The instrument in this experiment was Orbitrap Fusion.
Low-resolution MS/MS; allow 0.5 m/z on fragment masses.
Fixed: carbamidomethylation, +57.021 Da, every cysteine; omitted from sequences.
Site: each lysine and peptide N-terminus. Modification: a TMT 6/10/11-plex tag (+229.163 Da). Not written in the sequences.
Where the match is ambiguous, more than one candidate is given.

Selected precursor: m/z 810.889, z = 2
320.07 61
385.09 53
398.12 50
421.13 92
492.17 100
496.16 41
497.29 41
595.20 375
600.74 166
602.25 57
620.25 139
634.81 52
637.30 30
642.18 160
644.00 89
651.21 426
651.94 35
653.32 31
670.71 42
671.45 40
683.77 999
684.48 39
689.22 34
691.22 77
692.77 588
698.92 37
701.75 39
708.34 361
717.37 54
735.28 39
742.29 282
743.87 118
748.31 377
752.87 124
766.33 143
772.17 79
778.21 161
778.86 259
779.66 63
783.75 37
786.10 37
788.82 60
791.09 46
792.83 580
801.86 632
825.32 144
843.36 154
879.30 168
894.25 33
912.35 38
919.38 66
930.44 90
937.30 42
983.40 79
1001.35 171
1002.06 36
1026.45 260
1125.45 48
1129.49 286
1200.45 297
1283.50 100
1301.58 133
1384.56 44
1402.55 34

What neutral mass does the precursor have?
The m/z less the proton mass (1.00728), all multiplied by 2, is 1619.763 Da.

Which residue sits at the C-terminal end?
A, that is, alanine.

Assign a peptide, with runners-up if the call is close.
S[Phospho]VVFTSAQATTEA (confidence 0.99)

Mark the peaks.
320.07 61 y3
385.09 53 unknown
398.12 50 b2-H3PO4
421.13 92 y4
492.17 100 y5
496.16 41 b2
497.29 41 b3-H3PO4
595.20 375 b3
600.74 166 unknown
602.25 57 y6-H2O
620.25 139 y6
634.81 52 unknown
637.30 30 unknown
642.18 160 unknown
644.00 89 unknown
651.21 426 unknown
651.94 35 unknown
653.32 31 unknown
670.71 42 unknown
671.45 40 unknown
683.77 999 unknown
684.48 39 unknown
689.22 34 unknown
691.22 77 y7
692.77 588 unknown
698.92 37 unknown
701.75 39 unknown
708.34 361 unknown
717.37 54 unknown
735.28 39 unknown
742.29 282 b4
743.87 118 unknown
748.31 377 unknown
752.87 124 unknown
766.33 143 unknown
772.17 79 unknown
778.21 161 y8
778.86 259 unknown
779.66 63 unknown
783.75 37 unknown
786.10 37 unknown
788.82 60 unknown
791.09 46 unknown
792.83 580 unknown
801.86 632 precursor-H2O^2+
825.32 144 b5-H2O
843.36 154 b5
879.30 168 y9
894.25 33 unknown
912.35 38 b6-H2O
919.38 66 unknown
930.44 90 b6
937.30 42 unknown
983.40 79 b7-H2O
1001.35 171 b7
1002.06 36 unknown
1026.45 260 y10
1125.45 48 y11
1129.49 286 b8
1200.45 297 b9
1283.50 100 b10-H2O
1301.58 133 b10
1384.56 44 b11-H2O
1402.55 34 b11

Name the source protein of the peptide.
Carbonic anhydrase 14 (CA14, Q9ULX7), residues 325 to 337.